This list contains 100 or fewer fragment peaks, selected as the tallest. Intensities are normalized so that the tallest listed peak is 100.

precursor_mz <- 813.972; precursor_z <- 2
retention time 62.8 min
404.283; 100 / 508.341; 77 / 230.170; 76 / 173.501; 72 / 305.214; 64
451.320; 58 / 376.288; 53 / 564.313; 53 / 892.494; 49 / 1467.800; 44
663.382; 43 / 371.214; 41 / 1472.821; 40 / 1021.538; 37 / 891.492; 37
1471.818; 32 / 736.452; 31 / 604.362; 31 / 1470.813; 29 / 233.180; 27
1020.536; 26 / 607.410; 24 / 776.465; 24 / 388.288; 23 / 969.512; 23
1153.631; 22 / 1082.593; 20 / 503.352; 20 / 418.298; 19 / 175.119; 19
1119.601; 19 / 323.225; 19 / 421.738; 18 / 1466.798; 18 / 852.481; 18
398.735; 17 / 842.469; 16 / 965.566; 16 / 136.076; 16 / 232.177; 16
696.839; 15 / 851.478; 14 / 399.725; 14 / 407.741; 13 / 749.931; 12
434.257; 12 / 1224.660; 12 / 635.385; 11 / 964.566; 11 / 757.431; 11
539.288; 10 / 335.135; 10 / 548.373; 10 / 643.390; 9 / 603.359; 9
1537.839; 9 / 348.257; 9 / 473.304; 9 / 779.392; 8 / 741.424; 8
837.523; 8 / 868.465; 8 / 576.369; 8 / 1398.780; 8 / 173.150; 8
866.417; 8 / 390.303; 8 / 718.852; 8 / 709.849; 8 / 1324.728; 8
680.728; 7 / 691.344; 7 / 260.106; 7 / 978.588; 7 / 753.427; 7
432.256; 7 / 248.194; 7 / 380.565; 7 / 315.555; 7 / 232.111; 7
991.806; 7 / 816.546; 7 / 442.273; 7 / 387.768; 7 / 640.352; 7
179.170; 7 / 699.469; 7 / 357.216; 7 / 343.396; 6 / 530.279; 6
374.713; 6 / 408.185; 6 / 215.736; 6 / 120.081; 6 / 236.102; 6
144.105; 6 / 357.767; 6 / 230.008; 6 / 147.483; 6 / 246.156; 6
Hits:
- (tmtpro)-VC(cam)VIDEVGK(tmtpro): high
Chemical formula: C59[13C]14H125N13[15N]4O21S | Theoretical neutral mass: 1625.9308 Da | Explained intensity: 34% | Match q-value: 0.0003 | Protein: Nucleoside-triphosphatase, cancer-related (Ntpcr, A0A8I6GIM3) | Taxon: Rattus norvegicus | Observed mass: 1625.929 Da
Assigned peaks: {"451.320": "y1+", "508.341": "y2+", "607.410": "y3+", "736.452": "y4+", "851.478": "y5+", "964.566": "y6+", "404.283": "b1+", "564.313": "b2+", "663.382": "b3+", "776.465": "b4+", "891.492": "b5+", "1020.536": "b6+", "1119.601": "b7+", "376.288": "a1+", "635.385": "a3+", "305.214": "cleaved tag"}

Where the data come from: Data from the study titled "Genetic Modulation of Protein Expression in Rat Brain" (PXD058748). The sample originates from Rattus norvegicus. The sample: material: whole brain. Peptides were generated by digestion with trypsin. Tandem mass spectra were obtained on Orbitrap Fusion by means of HCD fragmentation.